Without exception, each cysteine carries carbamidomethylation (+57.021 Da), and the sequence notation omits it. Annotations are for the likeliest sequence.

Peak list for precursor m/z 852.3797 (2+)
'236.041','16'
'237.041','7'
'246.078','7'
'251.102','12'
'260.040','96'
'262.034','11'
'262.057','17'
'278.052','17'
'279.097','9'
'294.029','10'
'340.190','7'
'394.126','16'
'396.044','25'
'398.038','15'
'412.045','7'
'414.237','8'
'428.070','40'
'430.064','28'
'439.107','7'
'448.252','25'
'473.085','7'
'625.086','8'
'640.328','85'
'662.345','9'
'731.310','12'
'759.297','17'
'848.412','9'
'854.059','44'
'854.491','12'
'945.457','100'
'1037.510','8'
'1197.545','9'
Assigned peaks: y4 at 448.25, y6 at 662.35, y8 at 848.41, y9 at 945.46, y11 at 1197.55, b2 at 279.10, b3 at 394.13, b6 at 759.30, a2 at 251.10
Likeliest peptide: DYDLDHPGEVDSVSR
Chance of being right: 99%
Intensity explained: 29%
Backbone bonds with an ion: 7 of 14
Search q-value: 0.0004
Organism: Mus musculus
Observed mass: 1702.745 Da

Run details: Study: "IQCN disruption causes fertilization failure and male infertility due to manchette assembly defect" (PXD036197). The sample was sourced from Mus musculus. Experimental condition: strain: C57BL/6J; material: testis; time: 8 weeks of age; extract: calmodulin immunoprecipitation eluate. Proteolysis was carried out with trypsin. Which instrument? Q Exactive HF. Charge deconvolution was applied to those fragments whose charge was readable.